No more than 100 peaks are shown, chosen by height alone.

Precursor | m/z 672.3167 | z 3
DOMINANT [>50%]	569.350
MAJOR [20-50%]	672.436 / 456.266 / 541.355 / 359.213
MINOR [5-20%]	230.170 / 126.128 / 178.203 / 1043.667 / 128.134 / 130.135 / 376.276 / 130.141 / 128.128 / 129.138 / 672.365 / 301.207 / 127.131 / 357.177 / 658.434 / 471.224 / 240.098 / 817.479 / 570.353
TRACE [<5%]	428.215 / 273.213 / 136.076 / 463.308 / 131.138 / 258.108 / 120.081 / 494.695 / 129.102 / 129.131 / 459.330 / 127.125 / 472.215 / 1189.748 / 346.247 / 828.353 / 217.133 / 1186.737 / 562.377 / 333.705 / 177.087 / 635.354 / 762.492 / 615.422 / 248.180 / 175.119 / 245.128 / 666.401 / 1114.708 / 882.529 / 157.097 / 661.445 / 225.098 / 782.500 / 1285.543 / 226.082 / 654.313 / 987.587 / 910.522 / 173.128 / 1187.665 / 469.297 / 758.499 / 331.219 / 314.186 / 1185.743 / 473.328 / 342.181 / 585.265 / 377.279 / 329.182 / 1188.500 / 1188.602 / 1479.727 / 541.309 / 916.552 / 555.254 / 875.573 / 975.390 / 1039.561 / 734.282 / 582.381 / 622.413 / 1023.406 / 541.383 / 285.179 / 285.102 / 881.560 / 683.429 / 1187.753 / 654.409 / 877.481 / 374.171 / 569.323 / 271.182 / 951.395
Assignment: [TMT6plex]-EPLPPFENQDM[Oxidation]HSASA (99%)
Mods: a TMT 6/10/11-plex tag on the N-terminus and oxidation on M11; Chemical formula: C84[13C]4H132N21[15N]O30S; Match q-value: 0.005; Species: Mus musculus; Measured neutral mass: 2013.928 Da
Interpreted peaks:
mz,ion
569.350,b3
456.266,b2
541.355,a3
359.213,b1
230.170,whole tag
126.128,tag reporter
128.134,tag reporter
130.135,tag reporter
130.141,tag reporter
128.128,tag reporter
129.138,tag reporter
127.131,tag reporter
471.224,PPFE internal
570.353,b3 M+1
131.138,tag reporter
120.081,F immonium
129.131,tag reporter
127.125,tag reporter
472.215,y5
217.133,PF-28 internal
177.087,y2
245.128,PF internal
666.401,b4
882.529,a6
225.098,HS internal
1285.543,y12-64
910.522,b6
331.219,a1
342.181,PPF internal
585.265,PPFEN internal
1188.500,y11-64
1479.727,b11-64
555.254,y6-64
1039.561,b7
734.282,y7
285.102,M[Oxidation]H internal
374.171,PFE internal

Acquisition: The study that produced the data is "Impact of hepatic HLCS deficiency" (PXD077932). Sample from Mus musculus. Conditions of this sample: run type: fraction series; material: liver; genotype: Hlcs floxed; time: 24 h fasted; tmt mix: eGFP-injected control and iCre-injected Hlcs liver knockout; fraction: 12. Digest: trypsin. Run on Orbitrap Fusion Lumos, fragmented with HCD.